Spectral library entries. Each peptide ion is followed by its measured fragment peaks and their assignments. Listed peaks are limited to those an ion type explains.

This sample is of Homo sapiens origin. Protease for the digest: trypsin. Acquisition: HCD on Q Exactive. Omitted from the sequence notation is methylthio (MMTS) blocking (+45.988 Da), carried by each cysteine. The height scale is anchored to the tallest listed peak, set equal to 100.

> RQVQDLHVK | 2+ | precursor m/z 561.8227
877.466	20% b7
740.405	49% b6
627.321	52% b5
553.315	8% parent-NH3++
496.326	18% y4
488.771	17% b8++
439.236	96% b7++
383.242	8% y3
350.221	7% LHV internal
246.181	23% y2
147.113	30% y1
130.087	13% y1-NH3
129.102	48% y1-H2O
110.072	100% imm(H)
101.071	7% imm(Q)
86.097	23% imm(L/I)
84.081	29% imm(K-NH3)
84.045	7% imm(Q-NH3)
Certainty: firm, 99%

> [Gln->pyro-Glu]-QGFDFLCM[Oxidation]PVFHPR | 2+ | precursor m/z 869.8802
1467.580	2% b12
1403.598	2% b12-CH4SO
1244.607	4% y10-CH4SO
1161.539	11% y9
1097.538	20% y9-CH4SO
1048.452	31% y8
987.337	3% b8
984.454	55% y8-CH4SO
899.455	16% y7
840.306	10% b7
837.881	15% parent-CH4SO++
835.456	19% y7-CH4SO
752.419	94% y6
735.389	4% y6-NH3
691.308	31% b6
673.300	4% b6-H2O
663.311	2% a6
655.369	3% y5
654.807	3% y10++
622.805	5% y10-CH4SO++
581.272	3% y9++
578.224	59% b5
556.299	21% y4
550.230	28% a5
549.273	3% y9-CH4SO++
524.731	2% y8++
492.729	2% y8-CH4SO++
481.256	2% PVFH internal
450.231	4% y7++
431.156	100% b4
418.232	2% y7-CH4SO++
410.122	2% LCM[Oxidation] internal
409.230	31% y3
403.163	5% a4
392.204	2% y3-NH3
376.187	2% DFL internal
316.128	17% b3
297.038	3% CM[Oxidation] internal
288.133	6% a3
272.172	66% y2
263.104	6% FD internal
261.159	3% FL internal
255.145	2% y2-NH3
235.109	3% FD-CO internal
233.165	5% FL-CO internal
175.119	12% y1
120.081	29% imm(F)
Certainty: firm, 99%